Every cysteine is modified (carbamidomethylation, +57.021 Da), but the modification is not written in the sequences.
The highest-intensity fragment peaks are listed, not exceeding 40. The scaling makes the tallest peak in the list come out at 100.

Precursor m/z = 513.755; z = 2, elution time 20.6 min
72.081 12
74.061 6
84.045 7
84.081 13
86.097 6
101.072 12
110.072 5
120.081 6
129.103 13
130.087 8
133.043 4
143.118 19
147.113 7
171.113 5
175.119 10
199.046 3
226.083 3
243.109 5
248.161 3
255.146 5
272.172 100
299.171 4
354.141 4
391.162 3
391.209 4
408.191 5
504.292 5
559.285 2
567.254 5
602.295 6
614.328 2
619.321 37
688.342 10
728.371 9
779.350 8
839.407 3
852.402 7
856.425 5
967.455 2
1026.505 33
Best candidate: RYAIDCTK (0.99)
Mods: only the fixed ones | Chemical formula: C43H71N13O14S | Calculated monoisotopic mass: 1025.4964 Da | Explained intensity: 40% | Backbone bonds with an ion: 5 of 7 | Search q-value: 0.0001 | Neutral mass: 1025.495 Da | Order taken from the database: R1-A3
Fragment ions:
72.081 12 none
74.061 6 immonium T
84.045 7 none
84.081 13 immonium K-NH3
86.097 6 immonium L/I
101.072 12 none
110.072 5 none
120.081 6 none
129.103 13 y1-H2O+
130.087 8 y1-NH3+
133.043 4 immonium C(cam)
143.118 19 none
147.113 7 y1+
171.113 5 none
175.119 10 none
199.046 3 none
226.083 3 none
243.109 5 none
248.161 3 y2+
255.146 5 none
272.172 100 none
299.171 4 none
354.141 4 none
391.162 3 y3-NH3+
391.209 4 b3+
408.191 5 y3+
504.292 5 b4+
559.285 2 none
567.254 5 none
602.295 6 b5-NH3+
614.328 2 none
619.321 37 b5+
688.342 10 none
728.371 9 none
779.350 8 b6+
839.407 3 none
852.402 7 none
856.425 5 none
967.455 2 none
1026.505 33 precursor+
Looks chimeric with: AVQNQVDPR [z=2] - b2+ 171.113, y1+ 175.119, y2+ 272.172, b3+ 299.171, y5+ 614.328, y6+ 728.371, y7+ 856.425

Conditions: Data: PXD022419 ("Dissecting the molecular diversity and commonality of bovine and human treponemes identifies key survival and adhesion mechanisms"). Proteolytic enzyme: trypsin. Analysis was carried out on Q Exactive.